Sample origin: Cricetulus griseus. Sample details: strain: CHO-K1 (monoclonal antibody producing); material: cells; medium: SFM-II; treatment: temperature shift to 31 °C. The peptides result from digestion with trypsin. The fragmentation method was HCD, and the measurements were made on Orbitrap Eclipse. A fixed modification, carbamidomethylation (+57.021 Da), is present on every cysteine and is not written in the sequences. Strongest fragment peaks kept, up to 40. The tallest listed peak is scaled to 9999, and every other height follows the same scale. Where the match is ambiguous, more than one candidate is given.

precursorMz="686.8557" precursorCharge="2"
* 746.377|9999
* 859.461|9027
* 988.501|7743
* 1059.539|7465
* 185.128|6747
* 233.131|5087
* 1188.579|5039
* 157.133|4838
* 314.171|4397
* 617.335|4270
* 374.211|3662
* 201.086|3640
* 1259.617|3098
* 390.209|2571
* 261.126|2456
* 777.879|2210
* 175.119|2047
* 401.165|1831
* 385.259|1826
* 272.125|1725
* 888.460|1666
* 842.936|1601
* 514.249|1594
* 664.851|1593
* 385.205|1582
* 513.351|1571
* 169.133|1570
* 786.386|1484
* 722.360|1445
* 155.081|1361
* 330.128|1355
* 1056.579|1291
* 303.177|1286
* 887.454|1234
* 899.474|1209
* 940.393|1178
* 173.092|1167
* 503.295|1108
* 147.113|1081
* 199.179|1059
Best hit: IAEAEIENLSGAR [99%]
Theoretical neutral mass: 1371.6994 Da | Error: -1.9 ppm | Cleavages seen: 11 of 12 | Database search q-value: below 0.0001 | Precursor neutral mass: 1371.697 Da
Annotation: {"a2": 157.133, "int(AE-CO)": 173.092, "y1": 175.119, "b2": 185.128, "int(AE)": 201.086, "int(AEA)": 272.125, "y3": 303.177, "b3": 314.171, "int(EAE)": 330.128, "b4": 385.205, "y4": 390.209, "int(AEAE)": 401.165, "y5": 503.295, "b5": 514.249, "y6": 617.335, "y7": 746.377, "y8": 859.461, "y9": 988.501, "y10": 1059.539, "y11": 1188.579, "y12": 1259.617}